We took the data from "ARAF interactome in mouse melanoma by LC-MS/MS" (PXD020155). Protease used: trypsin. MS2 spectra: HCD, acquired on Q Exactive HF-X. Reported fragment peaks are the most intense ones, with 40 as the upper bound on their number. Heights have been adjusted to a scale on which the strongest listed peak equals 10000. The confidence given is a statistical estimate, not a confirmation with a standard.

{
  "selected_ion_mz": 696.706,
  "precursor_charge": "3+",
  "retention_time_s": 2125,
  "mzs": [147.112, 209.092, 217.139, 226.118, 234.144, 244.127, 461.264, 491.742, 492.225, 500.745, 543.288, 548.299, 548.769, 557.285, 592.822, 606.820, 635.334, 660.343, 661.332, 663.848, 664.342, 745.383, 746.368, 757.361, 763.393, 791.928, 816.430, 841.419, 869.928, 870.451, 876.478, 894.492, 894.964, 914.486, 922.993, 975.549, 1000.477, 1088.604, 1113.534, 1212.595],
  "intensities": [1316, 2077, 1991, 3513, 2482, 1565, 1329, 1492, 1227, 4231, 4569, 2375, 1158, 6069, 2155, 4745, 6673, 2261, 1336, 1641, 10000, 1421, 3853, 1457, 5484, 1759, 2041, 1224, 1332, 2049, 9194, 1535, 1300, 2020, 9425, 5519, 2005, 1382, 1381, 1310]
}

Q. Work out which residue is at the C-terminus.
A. K = lysine.

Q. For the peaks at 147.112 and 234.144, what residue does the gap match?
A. gap=87.032; residue=serine (S); residue mass=87.032

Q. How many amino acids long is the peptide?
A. 20 residues in total.

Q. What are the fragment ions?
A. 147.112 (y1+), 226.118 (b2-H2O+), 234.144 (y2+), 244.127 (b2+), 461.264 (y5+), 491.742 (b9-H2O++), 492.225 (b9-NH3++), 500.745 (b9++), 548.299 (y6+), 548.769 (b10-NH3++), 557.285 (b10++), 606.820 (b11++), 635.334 (y7+), 745.383 (y8-H2O+), 746.368 (y8-NH3+), 763.393 (y8+), 876.478 (y9+), 894.492 (y17++), 914.486 (y18-NH3++), 922.993 (y18++), 975.549 (y10+), 1000.477 (b9+)

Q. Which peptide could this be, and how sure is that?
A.
- DKGTGREQQIVIQSSGGLSK (very high)

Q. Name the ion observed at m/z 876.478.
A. Identity of m/z 876.478: y9+ - the last 9 residues (IQSSGGLSK), charge 1+.

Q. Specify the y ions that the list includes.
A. y1, y2, y5, y6, y7, y8, y9, y10, y17 and y18.

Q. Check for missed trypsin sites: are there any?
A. Missed after K2 and R6; count 2.